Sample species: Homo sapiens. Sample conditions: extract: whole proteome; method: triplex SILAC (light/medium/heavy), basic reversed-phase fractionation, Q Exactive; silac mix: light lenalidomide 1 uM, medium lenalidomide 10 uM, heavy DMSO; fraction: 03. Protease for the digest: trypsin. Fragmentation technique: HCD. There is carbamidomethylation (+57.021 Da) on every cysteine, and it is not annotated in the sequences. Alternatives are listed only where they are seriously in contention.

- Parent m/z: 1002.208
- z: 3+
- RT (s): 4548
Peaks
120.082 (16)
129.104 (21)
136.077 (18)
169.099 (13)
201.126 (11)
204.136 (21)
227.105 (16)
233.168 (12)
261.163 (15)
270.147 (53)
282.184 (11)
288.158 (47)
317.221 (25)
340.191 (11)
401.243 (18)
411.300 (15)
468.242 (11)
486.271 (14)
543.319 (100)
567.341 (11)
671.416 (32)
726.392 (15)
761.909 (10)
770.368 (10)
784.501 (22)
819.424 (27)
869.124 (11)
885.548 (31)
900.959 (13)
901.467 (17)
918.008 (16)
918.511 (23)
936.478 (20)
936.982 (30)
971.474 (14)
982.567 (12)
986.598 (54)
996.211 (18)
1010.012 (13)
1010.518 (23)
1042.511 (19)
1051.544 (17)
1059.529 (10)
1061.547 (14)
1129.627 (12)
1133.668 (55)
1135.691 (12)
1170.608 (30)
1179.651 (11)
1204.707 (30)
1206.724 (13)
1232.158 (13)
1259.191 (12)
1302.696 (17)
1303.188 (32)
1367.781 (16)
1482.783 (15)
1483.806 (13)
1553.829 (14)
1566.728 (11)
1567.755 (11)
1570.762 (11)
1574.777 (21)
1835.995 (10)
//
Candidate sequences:
  SSLLSCVSHAKPAIADYAFTTLKPELGK (99%)
PTMs: only the fixed ones
Theoretical neutral mass: 3003.5739 Da
Explained intensity: 80%
Bonds covered: 18 of 27
Species: Homo sapiens
Matched peaks:
| m/z | ion |
|---|---|
| 543.319 | y5+ |
| 1133.668 | y10+ |
| 986.598 | y9+ |
| 270.147 | b3-H2O+ |
| 288.158 | b3+ |
| 1303.188 | y24++ isotope |
| 671.416 | y6+ |
| 885.548 | y8+ |
| 1204.707 | y11+ |
| 936.982 | b18++ isotope |
| 1170.608 | b11+ |
| 819.424 | b16++ |
| 317.221 | y3+ |
| 918.511 | y17++ isotope |
| 1010.518 | b19++ isotope |
| 784.501 | y7+ |
| 129.104 | y1-H2O+ |
| 204.136 | y2+ |
| 936.478 | b18++ |
| 1042.511 | b10+ |
| 996.211 | precursor-H2O+++ |
| 136.077 | Imm-Y |
| 401.243 | b4+ |
| 901.467 | b17++ isotope |
| 1051.544 | b20-H2O++ |
| 1302.696 | y24++ |
| 1367.781 | y12+ |
| 227.105 | internal PE |
| 120.082 | Imm-F |
| 918.008 | y17++ |
| 1482.783 | y13+ |
| 726.392 | b14++ |
| 971.474 | b9+ |
| 1553.829 | y14+ |
| 900.959 | b17++ |
| 169.099 | internal PA |
| 1010.012 | b19++ |
| 1129.627 | y21++ |
| 340.191 | internal PEL |
| 282.184 | internal PAI |
| 567.341 | y10++ |
| 201.126 | internal SL |
| 761.909 | b15++ |